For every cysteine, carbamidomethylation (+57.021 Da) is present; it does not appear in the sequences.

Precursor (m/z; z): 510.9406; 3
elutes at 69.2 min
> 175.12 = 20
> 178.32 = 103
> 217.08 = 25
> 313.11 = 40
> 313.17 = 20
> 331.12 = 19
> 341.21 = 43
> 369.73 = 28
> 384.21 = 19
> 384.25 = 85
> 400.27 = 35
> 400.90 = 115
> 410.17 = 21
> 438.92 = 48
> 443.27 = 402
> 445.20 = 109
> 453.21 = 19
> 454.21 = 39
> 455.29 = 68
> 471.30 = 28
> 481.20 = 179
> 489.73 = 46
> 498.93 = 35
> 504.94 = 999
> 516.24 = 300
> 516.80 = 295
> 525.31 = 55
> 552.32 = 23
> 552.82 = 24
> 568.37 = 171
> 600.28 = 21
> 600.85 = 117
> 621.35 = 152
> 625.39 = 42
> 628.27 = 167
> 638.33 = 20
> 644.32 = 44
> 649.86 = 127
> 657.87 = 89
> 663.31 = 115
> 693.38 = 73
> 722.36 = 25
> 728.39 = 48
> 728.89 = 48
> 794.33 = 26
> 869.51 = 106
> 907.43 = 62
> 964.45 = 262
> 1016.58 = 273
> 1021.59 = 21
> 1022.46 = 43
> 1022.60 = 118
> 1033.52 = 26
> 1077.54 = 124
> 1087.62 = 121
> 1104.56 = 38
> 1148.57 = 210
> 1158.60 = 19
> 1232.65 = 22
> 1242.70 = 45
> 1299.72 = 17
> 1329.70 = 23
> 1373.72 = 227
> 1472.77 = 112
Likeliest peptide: ESGGPAFFPGLAKPR
Est. probability: 0.99
Modifications: none | Molecular formula: C71H107N19O19 | Theoretical neutral mass: 1529.7991 Da | Error: +0.6 ppm | Bond coverage: 13 of 14 | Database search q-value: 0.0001
Fragment matches:
175.12 → y1
217.08 → b2
313.11 → b4-18
331.12 → b4
369.73 → y7(2+)
384.25 → z3
400.27 → y3
410.17 → b5-18
438.92 → y13(3+)
443.27 → y8(2+)
445.20 → c5
455.29 → z4
471.30 → y4
481.20 → b6-18
504.94 → precursor-18(3+)
516.24 → c6
516.80 → y9(2+)
552.32 → y10(2+)
552.82 → y10(2+)+i
568.37 → z5
600.85 → y11(2+)
621.35 → z12(2+)
625.39 → z6
628.27 → b7-18
649.86 → z13(2+)
657.87 → y13(2+)
663.31 → c7
693.38 → z14(2+)
869.51 → z8
907.43 → c9
964.45 → c10
1016.58 → z9
1077.54 → c11
1087.62 → z10
1148.57 → c12
1242.70 → z12+1
1299.72 → z13+1
1373.72 → c14

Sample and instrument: Experimental condition: organism: Homo sapiens; method: Orbitrap Fusion Lumos, trypsin digest, EThcD. For digestion, trypsin was used. Peptides were fragmented with EThcD.